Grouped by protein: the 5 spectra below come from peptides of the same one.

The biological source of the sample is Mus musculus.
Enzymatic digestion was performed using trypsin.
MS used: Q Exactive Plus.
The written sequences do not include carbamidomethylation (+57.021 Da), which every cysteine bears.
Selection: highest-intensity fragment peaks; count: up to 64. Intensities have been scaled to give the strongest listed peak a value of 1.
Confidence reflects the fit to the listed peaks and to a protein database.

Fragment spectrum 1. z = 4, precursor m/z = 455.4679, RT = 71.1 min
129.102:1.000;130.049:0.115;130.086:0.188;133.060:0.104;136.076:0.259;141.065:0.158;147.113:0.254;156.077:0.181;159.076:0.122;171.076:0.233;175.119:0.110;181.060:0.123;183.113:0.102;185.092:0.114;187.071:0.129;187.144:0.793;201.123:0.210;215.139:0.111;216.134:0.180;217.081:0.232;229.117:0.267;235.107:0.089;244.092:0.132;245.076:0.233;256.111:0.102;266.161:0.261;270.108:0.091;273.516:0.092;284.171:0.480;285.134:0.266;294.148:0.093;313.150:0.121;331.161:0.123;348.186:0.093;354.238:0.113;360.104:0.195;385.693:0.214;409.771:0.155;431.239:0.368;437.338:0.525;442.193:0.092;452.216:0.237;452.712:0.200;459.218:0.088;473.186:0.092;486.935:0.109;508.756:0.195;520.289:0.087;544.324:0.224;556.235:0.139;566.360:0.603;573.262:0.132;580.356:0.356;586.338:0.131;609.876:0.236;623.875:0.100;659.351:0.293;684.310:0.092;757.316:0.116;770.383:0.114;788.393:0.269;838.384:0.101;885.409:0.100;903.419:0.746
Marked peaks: 147.113: y1 +K | 284.171: y2 +H | 431.239: y3 +F | 544.324: y4 +L | 659.351: y5 +D | 788.393: y6 +E | 903.419: y7 +D | 452.216: y7^2 | 508.756: y8^2 +L | 216.134: b2 +SK | 331.161: b3 +D | 459.218: b4 +Q | 573.262: b5 +N | 129.102: y1-H2O | 130.086: y1-NH3 | 266.161: y2-H2O | 770.383: y6-H2O | 385.693: y6-H2O^2 | 885.409: y7-H2O | 313.150: b3-H2O | 442.193: b4-NH3 | 556.235: b5-NH3 | 360.104: int. DED | 473.186: int. LDED
Assignment: SKDQNETLDEDLFHK
Confidence: confident

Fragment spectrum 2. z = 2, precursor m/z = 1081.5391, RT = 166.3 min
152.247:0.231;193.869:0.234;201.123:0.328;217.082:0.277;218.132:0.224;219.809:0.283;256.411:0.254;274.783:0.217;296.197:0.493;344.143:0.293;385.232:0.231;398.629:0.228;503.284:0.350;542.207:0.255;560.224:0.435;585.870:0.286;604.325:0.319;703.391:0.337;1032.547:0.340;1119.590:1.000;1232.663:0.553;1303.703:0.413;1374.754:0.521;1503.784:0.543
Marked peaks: 503.284: y5 | 604.325: y6 +T | 703.391: y7 +V | 1032.547: y10 +SLE | 1119.590: y11 +S | 1232.663: y12 +L | 1303.703: y13 +A | 1374.754: y14 +A | 1503.784: y15 +E | 217.082: b2 +SE | 560.224: b5 +VDE | 542.207: b5-H2O | 201.123: int. LS | 344.143: int. EVD
Assignment: SEVDEVEAALSSLEVTLEGGK
Confidence: confident

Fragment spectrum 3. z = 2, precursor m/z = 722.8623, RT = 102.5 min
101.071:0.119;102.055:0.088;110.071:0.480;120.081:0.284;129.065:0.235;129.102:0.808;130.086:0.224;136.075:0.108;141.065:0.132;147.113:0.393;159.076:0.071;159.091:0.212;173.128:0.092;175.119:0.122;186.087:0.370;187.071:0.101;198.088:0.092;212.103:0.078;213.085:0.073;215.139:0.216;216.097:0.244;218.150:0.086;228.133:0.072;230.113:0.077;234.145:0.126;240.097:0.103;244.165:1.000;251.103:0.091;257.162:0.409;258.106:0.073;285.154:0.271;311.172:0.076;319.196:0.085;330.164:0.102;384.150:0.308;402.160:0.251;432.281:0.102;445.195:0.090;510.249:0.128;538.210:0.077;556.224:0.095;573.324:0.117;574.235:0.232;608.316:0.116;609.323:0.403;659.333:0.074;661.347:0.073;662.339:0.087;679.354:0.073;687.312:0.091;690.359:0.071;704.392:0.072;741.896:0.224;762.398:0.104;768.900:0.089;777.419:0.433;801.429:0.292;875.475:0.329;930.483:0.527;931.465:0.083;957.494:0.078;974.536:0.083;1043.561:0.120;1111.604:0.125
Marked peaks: 147.113: y1 +K | 244.165: y2 +P | 573.324: y5 +TDI | 801.429: y7 +DI | 930.483: y8 +E | 1043.561: y9 +L | 187.071: b2 +AD | 402.160: b4 +NT | 129.102: y1-H2O | 130.086: y1-NH3 | 384.150: b4-H2O | 159.076: a2 | 330.164: int. DIT | 445.195: int. DITD | 102.055: E immonium
Assignment: ADNTLEDITDIPK
Confidence: confident

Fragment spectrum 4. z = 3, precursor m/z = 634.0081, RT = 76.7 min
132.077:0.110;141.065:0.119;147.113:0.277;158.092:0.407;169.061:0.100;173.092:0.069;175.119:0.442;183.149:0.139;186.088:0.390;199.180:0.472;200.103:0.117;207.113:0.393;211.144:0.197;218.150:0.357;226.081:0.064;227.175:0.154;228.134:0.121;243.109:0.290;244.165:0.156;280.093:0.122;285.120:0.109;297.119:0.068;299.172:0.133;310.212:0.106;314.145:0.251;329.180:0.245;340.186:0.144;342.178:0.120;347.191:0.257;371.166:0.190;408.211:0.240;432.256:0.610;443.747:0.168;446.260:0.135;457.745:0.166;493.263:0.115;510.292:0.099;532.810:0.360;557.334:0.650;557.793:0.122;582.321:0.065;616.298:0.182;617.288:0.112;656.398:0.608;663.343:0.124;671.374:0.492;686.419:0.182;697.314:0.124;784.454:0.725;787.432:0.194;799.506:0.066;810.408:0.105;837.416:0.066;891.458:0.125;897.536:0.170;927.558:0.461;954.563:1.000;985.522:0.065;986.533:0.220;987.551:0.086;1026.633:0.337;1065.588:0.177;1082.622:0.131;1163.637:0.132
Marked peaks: 147.113: y1 +K | 218.150: y2 +A | 347.191: y3 +E | 446.260: y4 +V | 656.398: y6 +PL | 787.432: y7 +M | 986.533: y9 +AQ | 837.416: y15^2 | 227.175: b2 +IL | 408.211: b7^2 | 457.745: b8^2 +V | 985.522: b9 +A | 493.263: b9^2 | 329.180: y3-H2O | 199.180: a2 | 299.172: int. VAQ | 310.212: int. PLV | 510.292: int. PLVEA
Assignment: ILEAHHNVAQMPLVEAK
Confidence: confident

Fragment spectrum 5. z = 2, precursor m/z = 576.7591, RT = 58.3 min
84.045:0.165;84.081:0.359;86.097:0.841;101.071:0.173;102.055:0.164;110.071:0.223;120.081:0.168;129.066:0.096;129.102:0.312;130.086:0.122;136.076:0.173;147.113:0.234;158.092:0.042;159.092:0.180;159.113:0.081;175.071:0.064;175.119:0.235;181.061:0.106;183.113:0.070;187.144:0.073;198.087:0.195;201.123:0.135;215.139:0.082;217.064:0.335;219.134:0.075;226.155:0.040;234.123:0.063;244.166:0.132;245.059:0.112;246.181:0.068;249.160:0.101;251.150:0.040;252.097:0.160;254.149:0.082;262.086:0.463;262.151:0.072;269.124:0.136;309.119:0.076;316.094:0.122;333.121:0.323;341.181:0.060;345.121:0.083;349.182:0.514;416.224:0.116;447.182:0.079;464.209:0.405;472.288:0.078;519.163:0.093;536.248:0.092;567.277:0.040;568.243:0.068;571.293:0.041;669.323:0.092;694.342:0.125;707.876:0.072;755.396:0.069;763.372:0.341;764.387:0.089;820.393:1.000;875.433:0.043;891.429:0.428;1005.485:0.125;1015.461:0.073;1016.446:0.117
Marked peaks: 175.119: y1 +R | 262.151: y2 +S | 349.182: y3 +S | 464.209: y4 +D | 763.372: y6 +WL | 820.393: y7 +G | 891.429: y8 +A | 262.086: b2 +M[Oxidation]N | 333.121: b3 +A | 158.092: y1-NH3 | 447.182: y4-NH3 | 198.087: b2-CH4SO | 245.059: b2-NH3 | 269.124: b3-CH4SO | 316.094: b3-NH3 | 568.243: prec-NH3^2 | 101.071: int. AG-CO | 129.066: int. AG | 175.071: int. SS | 86.097: L/I immonium | 159.092: W immonium
Assignment: M[Oxidation]NAGWLDSSR
Confidence: confident

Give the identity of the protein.
Fermitin family homolog 1 (Fermt1, P59113).

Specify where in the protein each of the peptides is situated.
MNAGWLDSSR (246-255), SEVDEVEAALSSLEVTLEGGK (338-358), ADNTLEDITDIPK (359-371), ILEAHHNVAQMPLVEAK (536-552), SKDQNETLDEDLFHK (657-671).

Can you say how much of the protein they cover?
76 out of 677 residues (11%).